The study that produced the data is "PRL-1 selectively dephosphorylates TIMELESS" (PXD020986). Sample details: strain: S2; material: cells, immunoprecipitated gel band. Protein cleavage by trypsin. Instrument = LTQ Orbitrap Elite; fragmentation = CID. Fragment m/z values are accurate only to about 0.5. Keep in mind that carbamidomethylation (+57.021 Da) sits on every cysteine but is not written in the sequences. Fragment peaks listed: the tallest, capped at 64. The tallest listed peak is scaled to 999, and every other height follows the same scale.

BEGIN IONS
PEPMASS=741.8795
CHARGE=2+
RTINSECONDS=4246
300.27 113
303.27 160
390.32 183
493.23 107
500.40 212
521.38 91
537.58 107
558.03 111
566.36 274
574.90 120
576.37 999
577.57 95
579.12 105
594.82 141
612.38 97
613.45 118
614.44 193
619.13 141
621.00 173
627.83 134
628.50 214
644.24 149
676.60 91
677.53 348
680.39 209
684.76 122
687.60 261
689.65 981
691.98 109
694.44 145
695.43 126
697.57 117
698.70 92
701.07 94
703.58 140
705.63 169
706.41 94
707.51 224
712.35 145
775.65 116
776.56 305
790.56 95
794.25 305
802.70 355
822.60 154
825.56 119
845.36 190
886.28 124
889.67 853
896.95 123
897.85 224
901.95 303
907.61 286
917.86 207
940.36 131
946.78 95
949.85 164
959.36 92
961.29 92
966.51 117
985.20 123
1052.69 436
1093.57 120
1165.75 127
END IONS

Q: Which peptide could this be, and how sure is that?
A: TSEIYSLIWSGAR
Certainty: almost certain

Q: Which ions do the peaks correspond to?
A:
- b3-H2O, 300.27
- y3, 303.27
- y4, 390.32
- a5, 566.36
- y5, 576.37
- y6, 689.65
- b7-H2O, 776.56
- y7, 802.70
- y8, 889.67
- b8, 907.61
- y9, 1052.69
- y10, 1165.75

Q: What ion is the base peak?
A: Peak at m/z 576.37, assigned y5: the last 5 residues (WSGAR), charge 1+.

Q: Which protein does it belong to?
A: Uncharacterized protein, isoform C (Dmel\CG30122, E1JGL8), residues 325 to 337; the same sequence is also encoded elsewhere (other genes: 3).

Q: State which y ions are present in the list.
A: y3, y4, y5, y6, y7, y8, y9 and y10.

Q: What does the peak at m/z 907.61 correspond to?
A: m/z 907.61: b8, the first 8 residues (TSEIYSLI), charge 1+.